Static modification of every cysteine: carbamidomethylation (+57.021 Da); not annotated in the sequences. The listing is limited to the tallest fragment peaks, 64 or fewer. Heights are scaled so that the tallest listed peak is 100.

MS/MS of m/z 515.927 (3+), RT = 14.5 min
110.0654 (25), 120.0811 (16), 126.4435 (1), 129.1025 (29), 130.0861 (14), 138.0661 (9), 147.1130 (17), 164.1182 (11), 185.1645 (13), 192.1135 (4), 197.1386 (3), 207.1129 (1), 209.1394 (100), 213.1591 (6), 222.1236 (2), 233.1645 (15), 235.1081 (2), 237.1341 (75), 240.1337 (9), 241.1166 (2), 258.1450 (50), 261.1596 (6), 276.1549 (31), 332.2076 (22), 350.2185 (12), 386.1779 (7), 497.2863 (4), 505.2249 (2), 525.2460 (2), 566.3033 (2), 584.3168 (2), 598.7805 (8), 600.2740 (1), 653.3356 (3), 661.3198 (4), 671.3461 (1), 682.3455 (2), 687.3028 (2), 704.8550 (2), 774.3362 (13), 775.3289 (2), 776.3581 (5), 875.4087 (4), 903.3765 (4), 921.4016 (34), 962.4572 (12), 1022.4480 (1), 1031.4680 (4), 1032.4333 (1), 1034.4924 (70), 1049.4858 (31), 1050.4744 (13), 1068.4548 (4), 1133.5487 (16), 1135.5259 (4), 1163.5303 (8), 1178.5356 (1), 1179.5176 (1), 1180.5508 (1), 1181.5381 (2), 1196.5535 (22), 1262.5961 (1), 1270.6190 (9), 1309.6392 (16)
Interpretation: HVIFSSVDRGGDEK
Estimated confidence: almost certain
Alternatives: n/a
Modified residues: none
Calculated mass: 1544.7583 Da
Bond coverage: 11 of 13
Protein: NmrA-like domain-containing protein (SMACR_05656, A0A8S8ZG92)
Taxon: Sordaria macrospora
Precursor neutral mass: 1544.759 Da
What each peak is:
110.0654 25 b2-H2O++
120.0811 16 imm F
126.4435 1 n/a
129.1025 29 y1-H2O+
130.0861 14 y1-NH3+
138.0661 9 n/a
147.1130 17 y1+
164.1182 11 n/a
185.1645 13 VI-CO internal
192.1135 4 n/a
197.1386 3 n/a
207.1129 1 FS-CO internal
209.1394 100 a2+
213.1591 6 VI internal
222.1236 2 n/a
233.1645 15 IF-CO internal
235.1081 2 FS internal
237.1341 75 b2+
240.1337 9 n/a
241.1166 2 n/a
258.1450 50 y2-H2O+
261.1596 6 IF internal
276.1549 31 y2+
332.2076 22 b3-H2O+
350.2185 12 b3+
386.1779 7 DRGG internal
497.2863 4 b4+
505.2249 2 y5+
525.2460 2 y10++
566.3033 2 b5-H2O+
584.3168 2 b5+
598.7805 8 y11++
600.2740 1 n/a
653.3356 3 b6-H2O+
661.3198 4 y6+
671.3461 1 b6+
682.3455 2 n/a
687.3028 2 n/a
704.8550 2 y13++
774.3362 13 n/a
775.3289 2 n/a
776.3581 5 y7+
875.4087 4 n/a
903.3765 4 n/a
921.4016 34 n/a
962.4572 12 y9+
1022.4480 1 n/a
1031.4680 4 y10-H2O+
1032.4333 1 n/a
1034.4924 70 n/a
1049.4858 31 y10+
1050.4744 13 n/a
1068.4548 4 n/a
1133.5487 16 n/a
1135.5259 4 n/a
1163.5303 8 n/a
1178.5356 1 y11-H2O+
1179.5176 1 y11-NH3+
1180.5508 1 n/a
1181.5381 2 n/a
1196.5535 22 y11+
1262.5961 1 n/a
1270.6190 9 b12+
1309.6392 16 y12+

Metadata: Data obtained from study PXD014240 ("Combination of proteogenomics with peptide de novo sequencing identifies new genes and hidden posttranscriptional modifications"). Sample organism: Sordaria macrospora. Sample conditions: strain: R19027 (wild type); genotype: wild type; genome: PRJNA391581; material: mycelium; time: 7 days; medium: BMM liquid medium; method: trypsin digestion, pH 8. The digestion used trypsin.